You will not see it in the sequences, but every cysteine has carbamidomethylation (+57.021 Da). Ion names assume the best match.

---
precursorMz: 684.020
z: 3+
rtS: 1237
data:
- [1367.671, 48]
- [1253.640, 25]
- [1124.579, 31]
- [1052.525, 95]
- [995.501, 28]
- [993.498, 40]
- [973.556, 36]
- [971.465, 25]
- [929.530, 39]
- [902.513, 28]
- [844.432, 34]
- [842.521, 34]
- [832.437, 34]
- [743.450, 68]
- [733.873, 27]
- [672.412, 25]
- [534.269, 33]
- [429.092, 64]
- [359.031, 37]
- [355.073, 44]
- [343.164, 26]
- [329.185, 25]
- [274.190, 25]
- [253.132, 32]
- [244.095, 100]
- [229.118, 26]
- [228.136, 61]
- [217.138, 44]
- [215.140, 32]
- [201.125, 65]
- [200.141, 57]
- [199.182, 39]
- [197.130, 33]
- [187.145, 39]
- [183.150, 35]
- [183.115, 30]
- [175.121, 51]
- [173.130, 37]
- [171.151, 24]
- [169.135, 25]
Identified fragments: 534.269 -> y4 | 832.437 -> y7 +NAL | 995.501 -> y8 +Y | 1052.525 -> y9 +G | 1367.671 -> y12 +DSL | 733.873 -> y13++ +V | 244.095 -> b3 +GAD | 343.164 -> int. DLN
Call: GADLNLVDSLGYNALHYSK
Reliability: 90%
Modifications: none | Chemical formula: C91H140N24O30 | Monoisotopic mass: 2049.0167 Da | Matched intensity: 24% | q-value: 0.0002 | Neutral mass: 2049.038 Da | Stretches of unproven order: G1-D3, L4-L6, D8-L10, N13-L15, H16-K19

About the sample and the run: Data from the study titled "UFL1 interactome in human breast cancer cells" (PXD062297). Origin (species): Homo sapiens. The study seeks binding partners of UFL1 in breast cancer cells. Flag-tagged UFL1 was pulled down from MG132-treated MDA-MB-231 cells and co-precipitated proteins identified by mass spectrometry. The digestion used trypsin. Instrument used: Q Exactive. Fragmentation used: HCD.